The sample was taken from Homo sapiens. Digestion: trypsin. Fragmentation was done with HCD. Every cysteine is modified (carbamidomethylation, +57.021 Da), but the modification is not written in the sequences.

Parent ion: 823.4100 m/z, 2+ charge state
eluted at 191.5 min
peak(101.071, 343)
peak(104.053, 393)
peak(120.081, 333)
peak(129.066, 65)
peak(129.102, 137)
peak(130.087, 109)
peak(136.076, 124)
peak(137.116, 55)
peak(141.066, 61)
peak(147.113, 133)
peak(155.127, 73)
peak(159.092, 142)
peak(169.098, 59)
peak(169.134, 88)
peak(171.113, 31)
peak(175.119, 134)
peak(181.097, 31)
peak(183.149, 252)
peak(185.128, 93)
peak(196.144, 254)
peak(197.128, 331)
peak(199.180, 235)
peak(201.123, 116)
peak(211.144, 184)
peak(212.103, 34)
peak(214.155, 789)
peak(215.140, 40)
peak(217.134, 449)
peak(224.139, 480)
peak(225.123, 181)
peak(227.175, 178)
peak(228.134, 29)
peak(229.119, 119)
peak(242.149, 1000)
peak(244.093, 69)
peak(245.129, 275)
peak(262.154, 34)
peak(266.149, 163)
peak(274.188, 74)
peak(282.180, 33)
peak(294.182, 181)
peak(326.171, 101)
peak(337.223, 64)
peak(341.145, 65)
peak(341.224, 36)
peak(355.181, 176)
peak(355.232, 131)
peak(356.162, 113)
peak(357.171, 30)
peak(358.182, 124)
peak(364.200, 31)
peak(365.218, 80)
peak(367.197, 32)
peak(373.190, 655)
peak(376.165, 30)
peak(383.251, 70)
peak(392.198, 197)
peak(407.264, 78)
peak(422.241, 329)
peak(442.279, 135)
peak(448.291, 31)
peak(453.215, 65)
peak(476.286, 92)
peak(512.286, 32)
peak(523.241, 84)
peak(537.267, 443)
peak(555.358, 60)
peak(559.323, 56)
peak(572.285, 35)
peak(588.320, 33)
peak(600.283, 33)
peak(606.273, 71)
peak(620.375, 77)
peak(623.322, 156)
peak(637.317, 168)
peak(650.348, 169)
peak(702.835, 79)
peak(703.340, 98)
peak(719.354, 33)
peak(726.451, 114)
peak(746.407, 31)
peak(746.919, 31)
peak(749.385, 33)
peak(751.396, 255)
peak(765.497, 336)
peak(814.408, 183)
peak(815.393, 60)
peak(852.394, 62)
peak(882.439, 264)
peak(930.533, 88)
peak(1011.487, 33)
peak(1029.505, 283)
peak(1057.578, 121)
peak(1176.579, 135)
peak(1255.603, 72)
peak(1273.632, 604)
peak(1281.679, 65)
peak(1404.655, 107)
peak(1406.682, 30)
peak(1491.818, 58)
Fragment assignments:
* 147.113 = y_1
* 294.182 = y_2
* 365.218 = y_3
* 422.241 = y_4
* 537.267 = y_5
* 650.348 = y_6
* 751.396 = y_7
* 882.439 = y_8
* 1029.505 = y_9
* 1176.579 = y_10
* 1273.632 = y_11
* 637.317 = y_11++
* 1404.655 = y_12
* 702.835 = y_12++
* 242.149 = b_2
* 373.190 = b_3
* 129.102 = y_1-H2O
* 130.087 = y_1-NH3
* 367.197 = y_7-H2O++
* 1011.487 = y_9-H2O
* 224.139 = b_2-H2O
* 225.123 = b_2-NH3
* 355.181 = b_3-H2O
* 356.162 = b_3-NH3
* 453.215 = b_4-NH3
* 600.283 = b_5-NH3
* 101.071 = a_1
* 214.155 = a_2
* 814.408 = prec-H2O++
* 129.066 = int. GA
* 197.128 = int. TL-H2O
* 201.123 = int. LN(+0.98)-CO
* 215.140 = int. TL
* 217.134 = int. PF-CO
* 229.119 = int. LN(+0.98)
* 244.093 = int. N(+0.98)GA
* 245.129 = int. PF
* 392.198 = int. PFF
* 104.053 = immonium M
* 120.081 = immonium F
* 703.340 = y_12++ iso1
Ranked matches:
#1 QLMPFFMTLN(+0.98)GAFK - 99%
Modified residues: deamidation on N10
Matched intensity: 66%
Bonds covered: 12 of 13
Source protein: Protein DOP1B (DOP1B, Q9Y3R5)
Location: 2242-2255
Neutral mass: 1644.805 Da
Stretches of unproven order: Q1-L2